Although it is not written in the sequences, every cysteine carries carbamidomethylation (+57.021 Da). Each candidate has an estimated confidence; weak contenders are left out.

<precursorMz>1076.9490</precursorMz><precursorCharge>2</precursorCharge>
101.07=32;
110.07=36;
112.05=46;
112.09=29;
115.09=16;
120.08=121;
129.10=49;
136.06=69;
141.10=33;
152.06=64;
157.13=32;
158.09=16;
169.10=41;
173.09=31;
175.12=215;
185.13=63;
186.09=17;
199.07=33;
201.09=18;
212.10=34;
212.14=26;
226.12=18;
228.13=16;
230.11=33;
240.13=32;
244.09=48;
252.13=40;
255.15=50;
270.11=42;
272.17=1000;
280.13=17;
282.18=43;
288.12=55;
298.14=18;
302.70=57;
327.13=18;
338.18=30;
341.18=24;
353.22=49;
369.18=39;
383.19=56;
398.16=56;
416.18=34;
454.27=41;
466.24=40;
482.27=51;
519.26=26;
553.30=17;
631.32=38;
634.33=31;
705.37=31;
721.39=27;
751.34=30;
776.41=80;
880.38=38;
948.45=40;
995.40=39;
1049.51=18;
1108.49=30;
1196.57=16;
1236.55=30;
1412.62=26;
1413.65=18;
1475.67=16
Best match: LAES[Phospho]VAS[Phospho]VQIDESGGYDPR
Conf.: secure
Formula: C84H135N23O39P2
Cleavages seen: 8 of 18
Protein match: Ras guanyl-nucleotide exchange factor RasGEF (NCU01782, Q7RYJ8)
Position in protein: 757-775
Observed mass: 2151.883 Da
Order taken from the database: L1-A2, E3-V8, S13-D17
Assignments:
m/z 101.07: imm(Q)
m/z 112.09: imm(R-NH3)
m/z 157.13: a(2)
m/z 158.09: y(1)-NH3
m/z 173.09: AE-CO internal
m/z 175.12: y(1)
m/z 185.13: b(2)
m/z 201.09: AE internal
m/z 228.13: VQ internal
m/z 255.15: y(2)-NH3
m/z 272.17: y(2)
m/z 383.19: b(4)-H3PO4
m/z 482.27: b(5)-H3PO4
m/z 553.30: b(6)-H3PO4
m/z 751.34: y(7)
m/z 880.38: y(8)
m/z 995.40: y(9)
m/z 1108.49: y(10)
m/z 1236.55: y(11)
m/z 1475.67: y(14)-H3PO4

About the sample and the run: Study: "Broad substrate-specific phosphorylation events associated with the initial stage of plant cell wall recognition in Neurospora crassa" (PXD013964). Biological source: Neurospora crassa. Sample conditions: strain: FGSC 2489; genotype: wild type; medium: Vogel's salts, pre-grown on 2% sucrose; treatment: D-xylose; dose: 2 mM; time: 2 minute; extract: IMAC phosphopeptide enrichment. Digestion of the proteins employed trypsin. Acquisition was done on Q Exactive.